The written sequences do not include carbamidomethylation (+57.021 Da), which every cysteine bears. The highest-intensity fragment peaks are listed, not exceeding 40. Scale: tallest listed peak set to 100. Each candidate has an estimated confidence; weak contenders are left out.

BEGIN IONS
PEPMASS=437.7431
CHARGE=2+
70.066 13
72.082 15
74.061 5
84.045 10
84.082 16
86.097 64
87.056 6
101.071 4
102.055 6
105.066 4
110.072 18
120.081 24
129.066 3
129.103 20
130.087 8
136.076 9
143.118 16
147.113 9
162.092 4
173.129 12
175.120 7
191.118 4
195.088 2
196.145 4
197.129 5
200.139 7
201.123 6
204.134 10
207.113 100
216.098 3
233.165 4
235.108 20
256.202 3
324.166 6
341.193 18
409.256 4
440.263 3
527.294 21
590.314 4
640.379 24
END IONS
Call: SFLSVHGK 99%
Modified residues: none; Elemental formula: C40H63N11O11; Mass error: +0.9 ppm; Explained intensity: 76%; Bond coverage: 6 of 7; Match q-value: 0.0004; Protein's organism: Mus musculus; Order taken from the database: S1-F2
What each peak is:
imm(V)	72.082
imm(K-NH3)	84.082
imm(L/I)	86.097
imm(H)	110.072
imm(F)	120.081
y1-H2O+	129.103
y1-NH3+	130.087
y1+	147.113
internal LS-CO	173.129
internal HG	195.088
internal LS	201.123
y2+	204.134
a2+	207.113
b2+	235.108
y3-NH3+	324.166
y3+	341.193
y4+	440.263
y5+	527.294
y6+	640.379

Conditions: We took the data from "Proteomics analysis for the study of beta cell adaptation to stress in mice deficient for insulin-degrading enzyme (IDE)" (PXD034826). The sample originates from Mus musculus. Sample conditions: strain: NOD; material: pancreatic islets. Protease for the digest: trypsin. Recorded on timsTOF. Charge deconvolution was applied to those fragments whose charge was readable.